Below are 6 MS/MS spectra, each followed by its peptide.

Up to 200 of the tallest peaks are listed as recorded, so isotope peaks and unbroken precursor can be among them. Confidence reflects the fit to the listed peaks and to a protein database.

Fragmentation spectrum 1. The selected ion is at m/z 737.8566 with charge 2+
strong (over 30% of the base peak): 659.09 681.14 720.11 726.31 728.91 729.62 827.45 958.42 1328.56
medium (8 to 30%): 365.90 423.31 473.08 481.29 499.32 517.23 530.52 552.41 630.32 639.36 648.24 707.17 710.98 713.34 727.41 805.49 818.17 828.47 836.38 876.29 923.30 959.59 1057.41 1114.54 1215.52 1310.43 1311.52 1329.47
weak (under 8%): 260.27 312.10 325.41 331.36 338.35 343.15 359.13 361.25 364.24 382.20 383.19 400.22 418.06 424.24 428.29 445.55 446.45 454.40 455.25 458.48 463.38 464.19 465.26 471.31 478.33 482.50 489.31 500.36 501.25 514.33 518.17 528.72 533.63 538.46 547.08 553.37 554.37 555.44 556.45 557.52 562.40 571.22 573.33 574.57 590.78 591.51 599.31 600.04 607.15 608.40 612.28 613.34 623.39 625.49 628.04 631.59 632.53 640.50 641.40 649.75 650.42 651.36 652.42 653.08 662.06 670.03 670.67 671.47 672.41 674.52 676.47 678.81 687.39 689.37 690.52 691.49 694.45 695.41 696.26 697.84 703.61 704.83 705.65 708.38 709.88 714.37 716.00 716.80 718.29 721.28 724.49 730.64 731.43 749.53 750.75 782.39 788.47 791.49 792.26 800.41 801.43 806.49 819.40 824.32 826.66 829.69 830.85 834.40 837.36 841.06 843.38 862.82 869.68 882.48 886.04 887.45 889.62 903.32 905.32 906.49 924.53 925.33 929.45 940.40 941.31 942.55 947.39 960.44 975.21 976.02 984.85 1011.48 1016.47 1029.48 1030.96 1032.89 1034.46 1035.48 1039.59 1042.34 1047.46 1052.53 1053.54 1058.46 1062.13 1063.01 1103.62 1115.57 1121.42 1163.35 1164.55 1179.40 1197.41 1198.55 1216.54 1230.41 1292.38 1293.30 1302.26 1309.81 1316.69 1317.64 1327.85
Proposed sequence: SATTGVMTSSEYIK
Chance of being right: 99%
Peaks accounted for: b4-H2O (343.15), b5-H2O (400.22), y3 (423.31), y3 isotope (424.24), a6 (489.31), b6-H2O (499.32), b6-H2O isotope (500.36), b6 (517.23), b6 isotope (518.17), y4 (552.41), y4 isotope (553.37), b7-H2O (630.32), y5 (639.36), y5 isotope (640.50), b7 (648.24), y12²⁺ (659.09), y6 (726.31), y6 isotope (727.41), precursor-H2O²⁺ (728.91), y7 (827.45), y7 isotope (828.47), b9 (836.38), b9 isotope (837.36), b10 (923.30), y8-H2O (940.40), y8 (958.42), y8 isotope (959.59), b11-H2O (1034.46), b11-H2O isotope (1035.48), y9 (1057.41), y9 isotope (1058.46), y10 (1114.54), y10 isotope (1115.57), y11 or b12 (1215.52), y12 (1316.69), y12 isotope (1317.64), b13 (1328.56), b13 isotope (1329.47)

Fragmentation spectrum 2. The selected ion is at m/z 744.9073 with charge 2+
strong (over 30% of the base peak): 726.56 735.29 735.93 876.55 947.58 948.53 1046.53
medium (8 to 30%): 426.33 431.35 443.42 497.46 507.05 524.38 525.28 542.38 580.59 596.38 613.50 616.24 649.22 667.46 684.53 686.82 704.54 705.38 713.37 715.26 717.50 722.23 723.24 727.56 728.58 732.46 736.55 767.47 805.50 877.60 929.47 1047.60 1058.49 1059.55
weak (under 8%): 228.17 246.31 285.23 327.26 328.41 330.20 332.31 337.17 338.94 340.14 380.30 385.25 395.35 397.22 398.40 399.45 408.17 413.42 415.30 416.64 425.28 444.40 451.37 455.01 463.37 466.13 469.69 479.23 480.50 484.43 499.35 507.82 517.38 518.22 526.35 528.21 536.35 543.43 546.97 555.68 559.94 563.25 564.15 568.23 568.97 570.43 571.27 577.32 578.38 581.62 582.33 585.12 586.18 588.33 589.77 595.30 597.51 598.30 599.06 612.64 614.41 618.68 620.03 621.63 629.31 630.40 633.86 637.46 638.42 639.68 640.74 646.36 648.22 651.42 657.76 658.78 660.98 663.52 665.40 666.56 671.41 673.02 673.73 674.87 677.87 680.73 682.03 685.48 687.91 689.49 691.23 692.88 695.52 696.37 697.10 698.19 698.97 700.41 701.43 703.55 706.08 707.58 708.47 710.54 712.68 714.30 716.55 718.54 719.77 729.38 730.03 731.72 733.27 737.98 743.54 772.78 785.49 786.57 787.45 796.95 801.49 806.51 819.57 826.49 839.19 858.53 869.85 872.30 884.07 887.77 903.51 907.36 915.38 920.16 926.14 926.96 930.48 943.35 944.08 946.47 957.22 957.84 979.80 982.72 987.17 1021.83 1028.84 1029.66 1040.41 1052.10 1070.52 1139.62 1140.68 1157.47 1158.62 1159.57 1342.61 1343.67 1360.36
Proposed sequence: SGANLVAATGTDVGKK
Chance of being right: 99%
Peaks accounted for: b4 (330.20), y3 (332.31), a5 (415.30), b5-H2O (425.28), b5-NH3 (426.33), y4 (431.35), b5 (443.42), b5 isotope (444.40), b6-H2O (524.38), b6-NH3 (525.28), b6-NH3 isotope (526.35), b6 (542.38), b6 isotope (543.43), y12²⁺ (580.59), b7-NH3 (596.38), b7-NH3 isotope (597.51), b7 (613.50), y6-NH3 (630.40), b8-NH3 (667.46), b8 (684.53), b8 isotope (685.48), y7 (704.54), y7 isotope (705.38), precursor-H2O²⁺ (735.93), b9-H2O (767.47), b9 (785.49), b9 isotope (786.57), y8-H2O (787.45), y8 (805.50), y8 isotope (806.51), y9-H2O (858.53), y9 (876.55), y9 isotope (877.60), y10-H2O (929.47), y10 (947.58), y10 isotope (948.53), y11-NH3 (1029.66), y11 (1046.53), y11 isotope (1047.60), b12 (1058.49), b12 isotope (1059.55), b13-H2O (1139.62)

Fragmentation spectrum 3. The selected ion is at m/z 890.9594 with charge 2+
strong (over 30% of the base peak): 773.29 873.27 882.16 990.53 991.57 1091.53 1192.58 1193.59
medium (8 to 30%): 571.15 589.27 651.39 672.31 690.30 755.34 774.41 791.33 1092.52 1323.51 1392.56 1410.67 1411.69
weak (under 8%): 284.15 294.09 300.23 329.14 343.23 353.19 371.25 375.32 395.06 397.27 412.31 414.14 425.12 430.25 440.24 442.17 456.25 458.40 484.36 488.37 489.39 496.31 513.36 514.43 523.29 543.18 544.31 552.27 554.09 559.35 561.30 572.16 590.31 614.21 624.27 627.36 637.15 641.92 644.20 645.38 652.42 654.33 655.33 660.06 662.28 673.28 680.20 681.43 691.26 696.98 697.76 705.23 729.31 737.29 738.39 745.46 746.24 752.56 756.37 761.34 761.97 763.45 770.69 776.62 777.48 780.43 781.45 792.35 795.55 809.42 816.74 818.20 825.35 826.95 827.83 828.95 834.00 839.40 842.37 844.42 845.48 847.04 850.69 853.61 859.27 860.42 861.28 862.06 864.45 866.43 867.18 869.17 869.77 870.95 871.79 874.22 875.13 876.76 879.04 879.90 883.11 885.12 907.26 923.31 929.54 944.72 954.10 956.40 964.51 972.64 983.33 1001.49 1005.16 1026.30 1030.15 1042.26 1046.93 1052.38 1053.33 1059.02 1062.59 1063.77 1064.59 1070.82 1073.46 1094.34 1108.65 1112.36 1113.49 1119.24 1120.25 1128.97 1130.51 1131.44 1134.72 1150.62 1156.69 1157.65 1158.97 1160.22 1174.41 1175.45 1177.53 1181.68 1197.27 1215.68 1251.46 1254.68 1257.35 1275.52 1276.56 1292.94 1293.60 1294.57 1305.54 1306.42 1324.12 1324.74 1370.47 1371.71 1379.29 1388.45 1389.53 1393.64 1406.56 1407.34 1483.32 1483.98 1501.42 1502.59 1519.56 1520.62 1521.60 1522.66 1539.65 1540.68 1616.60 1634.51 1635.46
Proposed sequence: AGIESMTTPLEYLLDK
Chance of being right: 99%
Peaks accounted for: b4 (371.25), y3 (375.32), a5 (430.25), b5-H2O (440.24), y4 (488.37), y4 isotope (489.39), a6 (561.30), b6-H2O (571.15), b6-H2O isotope (572.16), b6 (589.27), b6 isotope (590.31), y5 (651.39), y5 isotope (652.42), b7-H2O (672.31), b7 (690.30), b7 isotope (691.26), b8-H2O (773.29), b8-H2O isotope (774.41), y6 (780.43), y6 isotope (781.45), b8 (791.33), b8 isotope (792.35), a9 (860.42), precursor-H2O²⁺ (882.16), y8 (990.53), y8 isotope (991.57), b10 (1001.49), y9 (1091.53), y9 isotope (1092.52), b11 (1130.51), b11 isotope (1131.44), y10 (1192.58), y10 isotope (1193.59), b12-H2O (1275.52), b12-H2O isotope (1276.56), b12 (1293.60), b12 isotope (1294.57), y11 (1323.51), b13 (1406.56), y12 (1410.67), y12 isotope (1411.69), y13 (1539.65), y13 isotope (1540.68)

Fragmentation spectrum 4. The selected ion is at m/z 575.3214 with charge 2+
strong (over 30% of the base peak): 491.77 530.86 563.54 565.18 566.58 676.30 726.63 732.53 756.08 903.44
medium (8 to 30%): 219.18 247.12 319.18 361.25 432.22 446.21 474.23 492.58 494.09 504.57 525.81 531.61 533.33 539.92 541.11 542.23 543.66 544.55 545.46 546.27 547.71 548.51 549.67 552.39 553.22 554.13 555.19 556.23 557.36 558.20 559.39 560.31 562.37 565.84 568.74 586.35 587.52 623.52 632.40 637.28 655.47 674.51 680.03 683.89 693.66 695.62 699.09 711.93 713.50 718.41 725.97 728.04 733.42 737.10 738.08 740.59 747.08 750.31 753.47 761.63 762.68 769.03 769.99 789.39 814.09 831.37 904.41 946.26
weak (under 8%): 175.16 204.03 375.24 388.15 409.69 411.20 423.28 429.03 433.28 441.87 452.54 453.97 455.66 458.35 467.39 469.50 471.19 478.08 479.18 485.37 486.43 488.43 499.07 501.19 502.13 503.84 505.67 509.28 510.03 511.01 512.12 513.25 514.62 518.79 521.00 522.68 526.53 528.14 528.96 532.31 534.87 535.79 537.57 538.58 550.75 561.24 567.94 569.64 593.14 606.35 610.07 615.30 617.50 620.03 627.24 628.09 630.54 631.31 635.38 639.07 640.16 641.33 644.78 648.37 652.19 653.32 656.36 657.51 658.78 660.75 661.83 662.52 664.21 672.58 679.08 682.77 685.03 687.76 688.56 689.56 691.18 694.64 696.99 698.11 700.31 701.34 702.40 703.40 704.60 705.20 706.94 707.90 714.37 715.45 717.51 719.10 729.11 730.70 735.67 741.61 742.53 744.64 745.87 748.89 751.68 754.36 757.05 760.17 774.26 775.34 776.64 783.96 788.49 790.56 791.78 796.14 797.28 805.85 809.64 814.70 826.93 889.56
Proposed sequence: FVNILMLDGK
Chance of being right: 99%
Peaks accounted for: y2 (204.03), a2 (219.18), b2 (247.12), y3 (319.18), b3 (361.25), y4 (432.22), y4 isotope (433.28), a4 (446.21), b4 (474.23), precursor-H2O²⁺ (566.58), y6 (676.30), b6-NH3 (701.34), b6 (718.41), y7 (789.39), y7 isotope (790.56), b7 (831.37), y8 (903.44), y8 isotope (904.41)

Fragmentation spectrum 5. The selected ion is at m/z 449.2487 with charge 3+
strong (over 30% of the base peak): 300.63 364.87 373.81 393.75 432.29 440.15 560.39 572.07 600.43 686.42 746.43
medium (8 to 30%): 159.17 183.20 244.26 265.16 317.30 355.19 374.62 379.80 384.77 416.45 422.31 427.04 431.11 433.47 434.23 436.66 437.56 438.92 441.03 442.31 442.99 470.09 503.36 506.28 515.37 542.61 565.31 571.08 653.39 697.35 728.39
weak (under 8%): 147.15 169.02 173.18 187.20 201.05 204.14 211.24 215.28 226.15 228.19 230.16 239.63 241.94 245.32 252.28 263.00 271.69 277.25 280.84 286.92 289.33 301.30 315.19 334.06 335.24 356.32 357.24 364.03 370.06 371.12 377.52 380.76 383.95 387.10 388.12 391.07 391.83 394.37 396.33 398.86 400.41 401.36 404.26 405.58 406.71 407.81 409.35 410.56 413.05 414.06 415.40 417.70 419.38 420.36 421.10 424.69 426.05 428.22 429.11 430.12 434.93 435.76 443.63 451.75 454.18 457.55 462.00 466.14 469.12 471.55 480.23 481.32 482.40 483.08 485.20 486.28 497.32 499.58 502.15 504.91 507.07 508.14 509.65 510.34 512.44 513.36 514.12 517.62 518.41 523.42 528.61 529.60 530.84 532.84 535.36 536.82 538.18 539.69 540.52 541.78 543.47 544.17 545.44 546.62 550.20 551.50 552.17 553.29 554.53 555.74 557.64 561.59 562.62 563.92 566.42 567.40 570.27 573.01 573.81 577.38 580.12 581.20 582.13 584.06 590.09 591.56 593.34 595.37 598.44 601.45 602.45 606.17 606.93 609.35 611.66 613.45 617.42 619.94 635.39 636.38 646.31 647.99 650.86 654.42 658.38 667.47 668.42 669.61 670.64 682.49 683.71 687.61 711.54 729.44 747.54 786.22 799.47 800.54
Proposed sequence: KATMPAWGSVLGK
Chance of being right: 99%
Peaks accounted for: y1 (147.15), imm. W (159.17), b2-NH3 (183.20), y2 (204.14), b5²⁺ (265.16), b6²⁺ (300.63), y3 (317.30), y7²⁺ (373.81), b7-H2O²⁺ (384.77), b7²⁺ (393.75), y4 (416.45), b8²⁺ (422.31), b4 (432.29), b4 isotope (433.47), y5 (503.36), b10-H2O²⁺ (506.28), b10²⁺ (515.37), y6 (560.39), b11²⁺ (572.07), b12²⁺ or b6 (600.43), y7 (746.43), y7 isotope (747.54)

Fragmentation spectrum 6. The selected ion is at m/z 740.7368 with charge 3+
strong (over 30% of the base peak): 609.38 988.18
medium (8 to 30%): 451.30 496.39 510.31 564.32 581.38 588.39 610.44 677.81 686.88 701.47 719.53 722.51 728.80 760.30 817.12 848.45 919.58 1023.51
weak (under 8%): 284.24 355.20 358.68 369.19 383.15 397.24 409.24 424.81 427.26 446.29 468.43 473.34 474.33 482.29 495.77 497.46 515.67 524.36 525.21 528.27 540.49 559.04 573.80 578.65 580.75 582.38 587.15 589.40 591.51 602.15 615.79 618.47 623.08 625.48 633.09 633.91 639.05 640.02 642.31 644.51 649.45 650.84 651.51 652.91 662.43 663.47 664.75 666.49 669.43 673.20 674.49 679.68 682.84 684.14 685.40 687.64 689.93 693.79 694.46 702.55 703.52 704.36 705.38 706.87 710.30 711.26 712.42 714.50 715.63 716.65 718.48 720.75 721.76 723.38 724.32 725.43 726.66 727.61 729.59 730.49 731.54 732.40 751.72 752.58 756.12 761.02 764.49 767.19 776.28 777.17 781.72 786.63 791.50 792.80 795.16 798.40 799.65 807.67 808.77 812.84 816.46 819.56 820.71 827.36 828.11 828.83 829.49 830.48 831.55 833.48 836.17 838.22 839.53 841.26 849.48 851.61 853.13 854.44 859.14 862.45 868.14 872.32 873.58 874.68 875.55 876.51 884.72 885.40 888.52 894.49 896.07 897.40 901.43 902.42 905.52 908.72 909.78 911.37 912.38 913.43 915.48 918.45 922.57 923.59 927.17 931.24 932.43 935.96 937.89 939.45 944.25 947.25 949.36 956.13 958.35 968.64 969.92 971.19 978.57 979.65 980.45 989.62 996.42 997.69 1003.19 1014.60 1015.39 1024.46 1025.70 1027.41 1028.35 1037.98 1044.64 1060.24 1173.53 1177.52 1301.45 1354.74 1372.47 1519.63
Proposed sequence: ILTVLEFDELQAFIDNIAR
Chance of being right: 99%
Peaks accounted for: y4 (473.34), y4 isotope (474.33), y5 (588.39), y5 isotope (589.40), b6 (669.43), b12-H2O²⁺ (677.81), b12²⁺ (686.88), y6 (701.47), y6 isotope (702.55), b13²⁺ (760.30), b7 (816.46), b14²⁺ (817.12), y7 (848.45), y7 isotope (849.48), y8 (919.58), b17²⁺ (988.18), b18²⁺ (1023.51)

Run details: The study covers Bathymodiolus thermophilus and Bathymodiolus azoricus. Proteolysis: trypsin. Fragment tolerance: 0.5 m/z.